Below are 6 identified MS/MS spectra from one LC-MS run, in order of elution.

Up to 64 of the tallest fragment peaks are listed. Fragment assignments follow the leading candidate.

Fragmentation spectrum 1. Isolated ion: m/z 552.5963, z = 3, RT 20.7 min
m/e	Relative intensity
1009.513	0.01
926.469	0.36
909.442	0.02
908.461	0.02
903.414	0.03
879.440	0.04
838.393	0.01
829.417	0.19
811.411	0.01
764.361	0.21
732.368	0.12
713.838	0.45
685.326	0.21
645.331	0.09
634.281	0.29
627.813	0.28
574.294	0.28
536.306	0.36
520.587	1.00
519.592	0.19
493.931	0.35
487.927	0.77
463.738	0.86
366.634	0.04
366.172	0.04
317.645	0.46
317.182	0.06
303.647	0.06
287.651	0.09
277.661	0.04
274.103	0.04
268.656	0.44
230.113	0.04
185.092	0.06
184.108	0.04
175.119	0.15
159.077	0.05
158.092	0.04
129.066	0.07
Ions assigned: 175.119 is y1 +R, 627.813 is y12^2, 685.326 is y13^2 +D, 713.838 is y14^2 +G, 764.361 is y15^2 +T, 129.066 is b2 +GA, 230.113 is b3 +T, 158.092 is y1-NH3, 879.440 is y9-NH3
Rank 1: GATGDTEQPRGPGGAER - strong
Matched intensity: 19% | Source protein: Deoxynucleotidyltransferase terminal-interacting protein 1 (Dnttip1, Q99LB0) | Taxon: Mus musculus | Order not shown by the fragments: G1-A2, T6-E16

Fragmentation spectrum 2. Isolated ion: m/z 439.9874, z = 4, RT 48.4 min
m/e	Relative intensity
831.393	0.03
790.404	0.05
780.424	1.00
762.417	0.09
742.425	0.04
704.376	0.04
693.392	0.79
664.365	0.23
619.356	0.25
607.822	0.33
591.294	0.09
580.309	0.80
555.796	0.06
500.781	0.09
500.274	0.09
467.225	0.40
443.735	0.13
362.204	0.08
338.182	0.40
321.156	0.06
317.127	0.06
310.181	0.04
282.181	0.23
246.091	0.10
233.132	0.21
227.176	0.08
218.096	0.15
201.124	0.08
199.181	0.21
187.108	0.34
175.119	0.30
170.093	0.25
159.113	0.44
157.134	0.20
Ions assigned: 175.119 is y1 +R, 362.204 is y6^2, 443.735 is y7^2 +Y, 500.274 is y8^2 +L, 607.822 is y10^2 +SQ, 664.365 is y11^2 +L, 246.091 is b2 +NM, 317.127 is b3 +A, 555.796 is y9-NH3^2, 218.096 is a2, 500.781 is y8^2 M+1
Rank 1: NMALLSQLYHSPARR - very strong
Matched intensity: 21% | Source protein: ELAV-like protein 1 (Elavl1, P70372) | Taxon: Mus musculus | Order not shown by the fragments: N1-M2, S6-Q7, H10-R14

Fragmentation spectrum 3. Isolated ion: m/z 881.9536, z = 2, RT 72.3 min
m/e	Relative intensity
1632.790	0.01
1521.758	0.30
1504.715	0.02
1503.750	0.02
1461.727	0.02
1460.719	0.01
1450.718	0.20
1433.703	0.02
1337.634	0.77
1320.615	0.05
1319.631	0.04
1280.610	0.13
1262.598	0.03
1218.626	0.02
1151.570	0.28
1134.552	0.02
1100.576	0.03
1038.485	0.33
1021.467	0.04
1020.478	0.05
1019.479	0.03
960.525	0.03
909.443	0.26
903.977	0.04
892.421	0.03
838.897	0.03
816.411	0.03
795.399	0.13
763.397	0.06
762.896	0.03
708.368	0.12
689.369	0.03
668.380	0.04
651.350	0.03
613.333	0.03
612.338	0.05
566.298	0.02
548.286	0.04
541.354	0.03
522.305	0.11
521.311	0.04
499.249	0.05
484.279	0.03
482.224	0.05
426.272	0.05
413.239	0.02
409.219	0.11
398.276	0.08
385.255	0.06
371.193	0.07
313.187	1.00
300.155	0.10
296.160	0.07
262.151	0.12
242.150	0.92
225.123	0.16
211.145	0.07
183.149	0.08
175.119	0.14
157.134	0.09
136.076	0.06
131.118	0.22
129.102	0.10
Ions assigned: 175.119 is y1 +R, 262.151 is y2 +S, 409.219 is y3 +F, 522.305 is y4 +L, 651.350 is y5 +E, 708.368 is y6 +G, 795.399 is y7 +S, 909.443 is y8 +N, 1038.485 is y9 +E, 1151.570 is y10 +L, 1280.610 is y11 +E, 1337.634 is y12 +G, 1450.718 is y13 +I, 1521.758 is y14 +A, 242.150 is b2 +LQ, 313.187 is b3 +A, 426.272 is b4 +I, 612.338 is b6 +GE, 892.421 is y8-NH3, 1020.478 is y9-H2O, 1021.467 is y9-NH3, 1134.552 is y10-NH3, 1262.598 is y11-H2O, 1319.631 is y12-H2O, 1320.615 is y12-NH3, 1433.703 is y13-NH3, 1503.750 is y14-H2O, 1504.715 is y14-NH3, 1632.790 is y15-NH3, 816.411 is y15-H2O^2, 225.123 is b2-NH3, 296.160 is b3-NH3, 398.276 is a4, 300.155 is internal IGE, 371.193 is internal AIGE, 413.239 is internal IGEL
Rank 1: LQAIGELENSGELFSR - very strong
Matched intensity: 81% | Source protein: Serine-protein kinase ATM (Atm, Q62388) | Taxon: Mus musculus | Order not shown by the fragments: L1-Q2

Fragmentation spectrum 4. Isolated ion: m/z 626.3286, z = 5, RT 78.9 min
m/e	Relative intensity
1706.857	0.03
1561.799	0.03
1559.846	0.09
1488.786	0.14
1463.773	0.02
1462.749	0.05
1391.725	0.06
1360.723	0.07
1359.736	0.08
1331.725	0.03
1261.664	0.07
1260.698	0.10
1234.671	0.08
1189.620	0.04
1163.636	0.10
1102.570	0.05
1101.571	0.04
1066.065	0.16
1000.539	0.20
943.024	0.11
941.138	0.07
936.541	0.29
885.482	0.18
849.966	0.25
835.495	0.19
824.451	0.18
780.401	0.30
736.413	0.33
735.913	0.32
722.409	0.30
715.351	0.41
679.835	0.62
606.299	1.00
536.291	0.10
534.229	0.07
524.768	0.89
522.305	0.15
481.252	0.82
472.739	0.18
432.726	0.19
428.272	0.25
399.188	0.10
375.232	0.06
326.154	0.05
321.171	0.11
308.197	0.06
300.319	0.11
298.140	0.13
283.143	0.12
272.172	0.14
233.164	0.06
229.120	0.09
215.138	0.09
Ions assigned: 272.172 is y2 +PR, 428.272 is y3 +R, 432.726 is y7^2, 481.252 is y8^2 +P, 321.171 is y8^3, 524.768 is y9^2 +S, 606.299 is y10^2 +Y, 679.835 is y11^2 +F, 715.351 is y12^2 +A, 308.197 is b3 +LPP, 536.291 is b5 +PM, 1102.570 is b10, 735.913 is b14^2, 849.966 is b16^2 +VE, 885.482 is b17^2 +A, 472.739 is y8-NH3^2, 229.120 is internal VE, 326.154 is internal PPM, 534.229 is internal PPSHD, 736.413 is b14^2 M+1
Rank 1: LPPPMPPSERLLAAVEAFYSPPSHDRPR - strong
Matched intensity: 62% | Source protein: Calcium homeostasis endoplasmic reticulum protein (Cherp, Q8CGZ0) | Taxon: Mus musculus | Order not shown by the fragments: L1-P3, P4-M5, P6-R10, L11-A14, V15-E16, P22-D25, P27-R28

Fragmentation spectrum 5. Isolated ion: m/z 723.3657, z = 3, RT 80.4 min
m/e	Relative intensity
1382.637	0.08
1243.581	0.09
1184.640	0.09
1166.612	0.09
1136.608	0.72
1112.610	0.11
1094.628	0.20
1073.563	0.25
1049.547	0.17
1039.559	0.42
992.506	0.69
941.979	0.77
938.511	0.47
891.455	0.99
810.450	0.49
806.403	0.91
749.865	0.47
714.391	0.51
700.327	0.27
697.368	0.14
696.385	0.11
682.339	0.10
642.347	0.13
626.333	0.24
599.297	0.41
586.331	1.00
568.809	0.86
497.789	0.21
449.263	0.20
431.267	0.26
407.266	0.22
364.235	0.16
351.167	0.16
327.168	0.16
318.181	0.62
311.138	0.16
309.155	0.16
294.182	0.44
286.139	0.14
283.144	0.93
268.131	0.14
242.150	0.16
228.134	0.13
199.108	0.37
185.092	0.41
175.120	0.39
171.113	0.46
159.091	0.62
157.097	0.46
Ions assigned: 175.120 is y1 +R, 599.297 is y9^2, 700.327 is y11^2 +SD, 749.865 is y12^2 +V, 806.403 is y13^2 +I, 891.455 is y15^2 +GI, 941.979 is y16^2 +T, 992.506 is y17^2 +T, 185.092 is b2 +SP, 286.139 is b3 +T, 268.131 is b3-H2O, 157.097 is a2
Rank 1: SPTTGIIVSDLTMEMNRFR - strong
Matched intensity: 34% | Source protein: Processing of 1, ribonuclease P/MRP family, (S. cerevisiae) (Pop1, Q8K205) | Taxon: Mus musculus | Order not shown by the fragments: S1-P2, G5-I6, S9-D10, L11-F18

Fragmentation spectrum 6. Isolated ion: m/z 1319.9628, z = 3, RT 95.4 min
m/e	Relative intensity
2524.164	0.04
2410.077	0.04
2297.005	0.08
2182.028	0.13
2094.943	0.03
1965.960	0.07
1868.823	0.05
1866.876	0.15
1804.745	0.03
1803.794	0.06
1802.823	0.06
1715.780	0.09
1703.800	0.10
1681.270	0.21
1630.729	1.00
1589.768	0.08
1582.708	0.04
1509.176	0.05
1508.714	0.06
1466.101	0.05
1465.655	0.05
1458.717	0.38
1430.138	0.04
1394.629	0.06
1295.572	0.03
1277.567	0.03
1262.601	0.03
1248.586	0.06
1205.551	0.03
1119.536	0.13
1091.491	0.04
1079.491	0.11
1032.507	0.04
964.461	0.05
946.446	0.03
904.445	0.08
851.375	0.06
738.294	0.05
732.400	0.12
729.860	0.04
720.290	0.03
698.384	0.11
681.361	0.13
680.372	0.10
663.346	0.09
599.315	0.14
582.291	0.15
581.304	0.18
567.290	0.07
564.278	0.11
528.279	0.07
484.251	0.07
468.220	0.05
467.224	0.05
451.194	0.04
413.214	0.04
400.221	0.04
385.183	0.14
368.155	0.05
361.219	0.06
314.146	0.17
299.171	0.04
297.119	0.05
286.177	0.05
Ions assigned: 361.219 is y3 +SVR, 732.400 is y6 +ENK, 904.445 is y8 +GD, 1032.507 is y9 +Q, 1119.536 is y10 +S, 1248.586 is y11 +E, 1458.717 is y13 +PL, 729.860 is y13^2, 1589.768 is y14 +M, 1703.800 is y15 +N, 1866.876 is y16 +Y, 1965.960 is y17 +V, 2094.943 is y18 +E, 2182.028 is y19 +S, 1091.491 is y19^2, 2297.005 is y20 +D, 2410.077 is y21 +L, 1205.551 is y21^2, 1508.714 is y27^2, 1630.729 is y29^2 +PF, 1715.780 is y31^2 +AV, 286.177 is b3 +TIA, 400.221 is b4 +N, 528.279 is b5 +Q, 599.315 is b6 +A, 698.384 is b7 +V, 581.304 is b6-H2O, 582.291 is b6-NH3, 680.372 is b7-H2O, 681.361 is b7-NH3, 299.171 is internal IAN, 314.146 is internal ANQ, 385.183 is internal ANQA, 413.214 is internal NQAV
Rank 1: TIANQAVPFSACTMLLDSEVYNMPLESQGDENKSVR - very strong
Matched intensity: 71% | Source protein: Ankyrin repeat domain-containing protein 11 (Ankrd11, E9Q4F7) | Taxon: Mus musculus | Order not shown by the fragments: T1-A3, P8-F9, S10-L15, P24-L25, G29-D30, E31-K33, S34-R36

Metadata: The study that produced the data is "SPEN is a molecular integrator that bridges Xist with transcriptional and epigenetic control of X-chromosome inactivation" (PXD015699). The sample was taken from Mus musculus. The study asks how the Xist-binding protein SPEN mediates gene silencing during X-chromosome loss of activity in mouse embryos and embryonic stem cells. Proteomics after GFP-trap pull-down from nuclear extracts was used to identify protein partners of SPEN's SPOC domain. Proteolytic enzyme: trypsin. Note that the data were acquired on Q Exactive HF-X with HCD fragmentation.